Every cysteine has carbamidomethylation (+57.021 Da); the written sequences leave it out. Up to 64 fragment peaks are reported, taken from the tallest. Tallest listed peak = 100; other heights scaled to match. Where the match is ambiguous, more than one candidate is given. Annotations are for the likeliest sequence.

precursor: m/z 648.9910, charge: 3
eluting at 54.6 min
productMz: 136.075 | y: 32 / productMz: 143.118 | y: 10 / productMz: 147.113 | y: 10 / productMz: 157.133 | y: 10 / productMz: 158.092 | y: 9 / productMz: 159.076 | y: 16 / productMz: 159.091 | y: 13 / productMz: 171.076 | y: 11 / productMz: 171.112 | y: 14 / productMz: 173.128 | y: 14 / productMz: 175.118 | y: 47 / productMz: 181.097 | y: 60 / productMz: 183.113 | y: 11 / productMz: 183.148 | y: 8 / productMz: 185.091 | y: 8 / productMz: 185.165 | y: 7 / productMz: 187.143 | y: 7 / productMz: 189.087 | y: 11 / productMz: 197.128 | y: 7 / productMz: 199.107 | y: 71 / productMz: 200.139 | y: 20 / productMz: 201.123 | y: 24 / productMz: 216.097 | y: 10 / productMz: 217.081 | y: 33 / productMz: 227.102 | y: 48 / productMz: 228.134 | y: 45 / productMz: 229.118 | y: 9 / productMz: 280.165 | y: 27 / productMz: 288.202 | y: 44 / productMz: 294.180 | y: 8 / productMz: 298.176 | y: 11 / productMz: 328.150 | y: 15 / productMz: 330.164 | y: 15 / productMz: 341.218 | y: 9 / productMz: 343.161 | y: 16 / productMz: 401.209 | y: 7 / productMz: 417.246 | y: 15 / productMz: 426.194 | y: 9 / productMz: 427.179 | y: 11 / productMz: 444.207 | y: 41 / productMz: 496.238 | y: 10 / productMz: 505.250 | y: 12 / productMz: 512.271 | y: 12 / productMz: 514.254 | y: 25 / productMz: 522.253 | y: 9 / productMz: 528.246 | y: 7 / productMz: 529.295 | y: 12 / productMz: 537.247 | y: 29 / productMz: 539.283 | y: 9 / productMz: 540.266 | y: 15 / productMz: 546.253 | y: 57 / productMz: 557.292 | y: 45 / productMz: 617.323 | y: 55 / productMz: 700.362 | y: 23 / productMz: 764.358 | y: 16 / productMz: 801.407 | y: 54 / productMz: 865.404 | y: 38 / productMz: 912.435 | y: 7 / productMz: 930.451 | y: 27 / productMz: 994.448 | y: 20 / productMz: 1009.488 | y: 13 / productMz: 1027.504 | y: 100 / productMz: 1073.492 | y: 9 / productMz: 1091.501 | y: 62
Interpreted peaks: 175.118 is y1 +R, 288.202 is y2 +I, 417.246 is y3 +E, 617.323 is y5 +AE, 764.358 is y6 +M[+15.9949], 865.404 is y7 +T, 994.448 is y8 +E, 1091.501 is y9 +P, 546.253 is y9++, 217.081 is b2 +TD, 330.164 is b3 +L, 444.207 is b4 +N, 557.292 is b5 +L, 158.092 is y1-NH3, 700.362 is y6-CH4SO, 801.407 is y7-CH4SO, 930.451 is y8-CH4SO, 1027.504 is y9-CH4SO, 1073.492 is y9-H2O, 514.254 is y9-CH4SO++, 537.247 is y9-H2O++, 426.194 is b4-H2O, 427.179 is b4-NH3, 539.283 is b5-H2O, 540.266 is b5-NH3, 189.087 is a2, 529.295 is a5, 171.112 is internal PT-CO, 173.128 is internal TV-CO, 181.097 is internal PT-H2O, 183.113 is internal TV-H2O, 197.128 is internal VP, 199.107 is internal PT, 200.139 is internal LN-CO, 201.123 is internal TV, 227.102 is internal PE, 228.134 is internal LN, 229.118 is internal DL, 280.165 is internal PTV-H2O, 298.176 is internal PTV, 328.150 is internal PET, 341.218 is internal LNL, 343.161 is internal DLN
Sequence: TDLNLPTVPETM[+15.9949]AEEIR
Assignment confidence: high
Error: +0.1 ppm
Intensity explained: 84%
Bond coverage: 12 of 16
Protein match: Eukaryotic translation initiation factor 5A (PHATRDRAFT_17954, B7FR46)
Species: Phaeodactylum tricornutum
Order not shown by the fragments: T1-D2, P6-V8, A13-E14

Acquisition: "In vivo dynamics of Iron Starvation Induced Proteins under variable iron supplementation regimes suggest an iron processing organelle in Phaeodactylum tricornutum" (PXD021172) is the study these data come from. Sample from Phaeodactylum tricornutum. Conditions of this sample: material: cells. The proteins underwent trypsin digestion. Tandem mass spectra were obtained on Q Exactive Plus.